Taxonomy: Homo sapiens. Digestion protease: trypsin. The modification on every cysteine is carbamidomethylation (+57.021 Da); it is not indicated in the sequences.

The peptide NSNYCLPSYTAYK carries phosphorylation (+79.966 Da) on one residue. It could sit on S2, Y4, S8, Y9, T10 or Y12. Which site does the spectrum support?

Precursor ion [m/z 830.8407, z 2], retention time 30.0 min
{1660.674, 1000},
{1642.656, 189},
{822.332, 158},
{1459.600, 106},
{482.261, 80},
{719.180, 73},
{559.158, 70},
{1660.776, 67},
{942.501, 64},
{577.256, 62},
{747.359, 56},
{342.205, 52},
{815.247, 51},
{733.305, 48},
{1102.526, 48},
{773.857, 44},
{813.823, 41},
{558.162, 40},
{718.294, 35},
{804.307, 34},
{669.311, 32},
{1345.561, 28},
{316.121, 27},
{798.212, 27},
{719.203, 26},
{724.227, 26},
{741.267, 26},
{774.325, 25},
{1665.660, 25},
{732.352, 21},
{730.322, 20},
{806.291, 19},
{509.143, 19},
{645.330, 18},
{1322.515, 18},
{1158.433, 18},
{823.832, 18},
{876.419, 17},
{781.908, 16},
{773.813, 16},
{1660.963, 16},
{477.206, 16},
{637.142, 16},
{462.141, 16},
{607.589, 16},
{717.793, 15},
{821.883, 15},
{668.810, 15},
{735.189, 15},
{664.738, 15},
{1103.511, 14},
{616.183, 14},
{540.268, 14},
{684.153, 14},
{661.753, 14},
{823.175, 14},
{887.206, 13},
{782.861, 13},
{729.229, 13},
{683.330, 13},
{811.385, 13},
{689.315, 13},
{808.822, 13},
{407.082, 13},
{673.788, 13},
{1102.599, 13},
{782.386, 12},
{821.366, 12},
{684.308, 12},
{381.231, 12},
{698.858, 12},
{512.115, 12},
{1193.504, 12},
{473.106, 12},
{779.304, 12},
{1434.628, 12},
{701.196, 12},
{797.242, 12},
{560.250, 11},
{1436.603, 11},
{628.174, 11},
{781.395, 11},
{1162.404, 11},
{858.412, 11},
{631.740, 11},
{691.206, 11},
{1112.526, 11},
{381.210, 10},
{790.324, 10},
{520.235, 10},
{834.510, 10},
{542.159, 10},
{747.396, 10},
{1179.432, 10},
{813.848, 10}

A modification at Y4 accounts for b3 at 316.121, y10 at 1345.561 and y11 at 1459.600, whereas one at S2 does not. A modification at Y4 accounts for b4 at 559.158, b5 at 719.180 and y8 at 942.501, whereas one at S8 does not. The signal assigned to b4 at 559.158, b5 at 719.180 and y8 at 942.501 is compatible with Y4 and not with Y9. The site is Y4, and the peptide is written NSNY[Phospho]CLPSYTAYK.

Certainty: confident, 99%
Labelled peaks: y3 at 381.210, y4 at 482.261, y5 at 645.330, y6 at 732.352, y8 at 942.501, y9 at 1102.526, y10 at 1345.561, y11 at 1459.600, y12^2 at 773.813, b3 at 316.121, b4 at 559.158, b5 at 719.180, b9 at 1179.432, y7-18 at 811.385, b6-17 at 815.247, b9-17 at 1162.404, precursor-17^2 at 822.332, precursor at 1660.674